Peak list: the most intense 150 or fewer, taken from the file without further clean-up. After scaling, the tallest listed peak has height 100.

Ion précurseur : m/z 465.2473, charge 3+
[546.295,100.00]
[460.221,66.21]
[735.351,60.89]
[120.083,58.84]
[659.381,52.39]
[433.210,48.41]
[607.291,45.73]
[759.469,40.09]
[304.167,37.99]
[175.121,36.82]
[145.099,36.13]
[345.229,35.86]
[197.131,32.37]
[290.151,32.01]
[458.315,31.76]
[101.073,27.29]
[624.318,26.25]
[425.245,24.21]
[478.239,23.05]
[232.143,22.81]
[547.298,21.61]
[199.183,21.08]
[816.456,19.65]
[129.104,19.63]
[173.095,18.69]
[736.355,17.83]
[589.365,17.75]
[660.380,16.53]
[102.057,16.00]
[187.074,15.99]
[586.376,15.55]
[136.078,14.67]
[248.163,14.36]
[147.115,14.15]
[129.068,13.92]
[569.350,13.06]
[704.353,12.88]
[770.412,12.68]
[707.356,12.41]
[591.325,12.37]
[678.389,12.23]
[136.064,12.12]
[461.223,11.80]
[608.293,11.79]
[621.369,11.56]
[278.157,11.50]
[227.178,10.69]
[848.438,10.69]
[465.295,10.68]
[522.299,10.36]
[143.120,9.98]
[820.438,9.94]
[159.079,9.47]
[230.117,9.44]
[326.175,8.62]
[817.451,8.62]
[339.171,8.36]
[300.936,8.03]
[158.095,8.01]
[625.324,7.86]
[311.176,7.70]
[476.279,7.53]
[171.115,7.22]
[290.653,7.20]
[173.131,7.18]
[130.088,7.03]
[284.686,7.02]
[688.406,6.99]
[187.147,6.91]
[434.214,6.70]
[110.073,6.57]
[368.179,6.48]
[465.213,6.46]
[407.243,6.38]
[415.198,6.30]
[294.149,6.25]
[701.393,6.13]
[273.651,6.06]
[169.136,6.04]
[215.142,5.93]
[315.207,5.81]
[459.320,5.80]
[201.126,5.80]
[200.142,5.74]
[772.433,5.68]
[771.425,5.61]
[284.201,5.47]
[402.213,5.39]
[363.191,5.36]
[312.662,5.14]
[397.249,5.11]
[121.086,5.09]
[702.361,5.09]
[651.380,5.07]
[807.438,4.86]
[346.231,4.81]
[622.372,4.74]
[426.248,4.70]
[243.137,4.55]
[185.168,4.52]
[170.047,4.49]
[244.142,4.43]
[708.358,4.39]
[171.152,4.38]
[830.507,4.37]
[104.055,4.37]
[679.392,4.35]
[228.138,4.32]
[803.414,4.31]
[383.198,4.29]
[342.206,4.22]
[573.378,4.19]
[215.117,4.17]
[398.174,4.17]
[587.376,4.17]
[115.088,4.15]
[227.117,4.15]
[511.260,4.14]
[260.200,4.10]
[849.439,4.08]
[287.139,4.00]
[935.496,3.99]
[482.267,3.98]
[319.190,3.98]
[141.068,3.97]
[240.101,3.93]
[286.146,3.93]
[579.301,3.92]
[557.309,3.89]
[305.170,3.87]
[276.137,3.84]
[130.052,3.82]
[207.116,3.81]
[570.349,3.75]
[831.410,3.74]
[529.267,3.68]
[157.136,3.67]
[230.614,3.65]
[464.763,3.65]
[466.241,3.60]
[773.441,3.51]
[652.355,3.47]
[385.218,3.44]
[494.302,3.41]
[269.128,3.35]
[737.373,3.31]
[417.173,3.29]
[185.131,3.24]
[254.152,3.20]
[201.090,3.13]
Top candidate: SRTDFQILEER
Reliability: confident
Formula: C59H96N18O21
Theoretical neutral mass: 1392.6997 Da
Precursor mass error: +14.6 ppm
Bond coverage: 7 of 10
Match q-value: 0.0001
Neutral mass: 1392.720 Da
Order not shown by the fragments: S1-D4
Assigned peaks:
546.295	y4
460.221	b4
735.351	b6
120.083	Imm-F
659.381	y5
433.210	y3
607.291	b5
304.167	y2
175.121	y1
101.073	Imm-Q
547.298	y4 isotope
736.355	b6 isotope
660.380	y5 isotope
102.057	Imm-E
770.412	y6-NH3
707.356	a6
461.223	b4 isotope
608.293	b5 isotope
848.438	b7
820.438	a7
158.095	y1-NH3
434.214	y3 isotope
368.179	b6 2+
415.198	y3-H2O
273.651	y4 2+
121.086	Imm-F isotope
708.358	a6 isotope
227.117	b2-NH3
849.439	b7 isotope
287.139	y2-NH3
305.170	y2 isotope
831.410	b7-NH3
529.267	y4-NH3
230.614	b4 2+
385.218	y6-H2O 2+

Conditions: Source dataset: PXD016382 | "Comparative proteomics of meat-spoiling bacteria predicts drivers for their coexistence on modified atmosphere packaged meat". The sample: material: bacterial cells; medium: meat simulation medium; time: exponential growth phase. Enzyme: trypsin. Acquisition: HCD on Q Exactive HF-X.